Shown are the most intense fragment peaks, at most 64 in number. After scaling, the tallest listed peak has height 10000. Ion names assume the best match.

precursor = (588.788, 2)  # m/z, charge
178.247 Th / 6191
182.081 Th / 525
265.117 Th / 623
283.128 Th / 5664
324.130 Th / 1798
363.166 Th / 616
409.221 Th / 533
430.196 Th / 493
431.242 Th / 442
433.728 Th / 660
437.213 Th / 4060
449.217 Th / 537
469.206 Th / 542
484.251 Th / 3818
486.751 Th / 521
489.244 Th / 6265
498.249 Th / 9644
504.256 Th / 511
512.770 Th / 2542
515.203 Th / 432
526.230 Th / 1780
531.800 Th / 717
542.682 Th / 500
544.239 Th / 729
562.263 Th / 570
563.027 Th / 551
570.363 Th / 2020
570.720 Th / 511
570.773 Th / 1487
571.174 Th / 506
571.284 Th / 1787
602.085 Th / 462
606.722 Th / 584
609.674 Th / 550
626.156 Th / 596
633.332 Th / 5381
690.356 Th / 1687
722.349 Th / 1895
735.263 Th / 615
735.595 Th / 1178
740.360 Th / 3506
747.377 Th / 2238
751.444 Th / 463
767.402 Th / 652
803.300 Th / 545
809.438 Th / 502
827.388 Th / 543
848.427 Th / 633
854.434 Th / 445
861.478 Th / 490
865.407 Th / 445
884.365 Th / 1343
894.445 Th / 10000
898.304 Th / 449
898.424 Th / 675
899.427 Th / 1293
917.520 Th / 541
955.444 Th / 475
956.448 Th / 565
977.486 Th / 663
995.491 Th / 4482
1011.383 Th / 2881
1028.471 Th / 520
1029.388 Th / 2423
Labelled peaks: 182.081 (y1 +Y), 283.128 (y2 +T), 430.196 (y3 +F), 544.239 (y5 +GG), 740.360 (y7 +PV), 324.130 (b3 +GEH), 437.213 (b4 +L), 633.332 (b6 +PV), 690.356 (b7 +G), 747.377 (b8 +G), 894.445 (b9 +F), 995.491 (b10 +T), 498.249 (b10^2), 265.117 (y2-H2O), 469.206 (y4-H2O), 526.230 (y5-H2O), 722.349 (y7-H2O), 486.751 (y9-H2O^2), 977.486 (b10-H2O), 489.244 (b10-H2O^2), 409.221 (a4), 363.166 (int(GGFT))
Interpretation: GEHLPVGGFTY
Est. probability: 99%
Mods: none
Formula: C55H77N13O16
Calculated mass: 1175.5611 Da
Explained intensity: 59%
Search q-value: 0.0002
Protein: E3 ubiquitin-protein ligase RNF38 (RNF38, Q9H0F5)
Protein positions: 316-326
Precursor neutral mass: 1175.561 Da

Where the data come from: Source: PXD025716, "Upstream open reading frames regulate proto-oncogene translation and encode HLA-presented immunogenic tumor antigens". The sample analysed here came from Homo sapiens. Recorded for this sample: material: CD34-enriched hematopoietic progenitor cells from mobilized blood; clinical group: benign (no hematological malignancy); extract: HLA class I peptides (W6/32 immunoaffinity); method: nano-LC-MS/MS, Orbitrap Fusion Lumos, CID, positive. Note that the peptides were measured with no protease digestion. Note that fragmentation was by CID.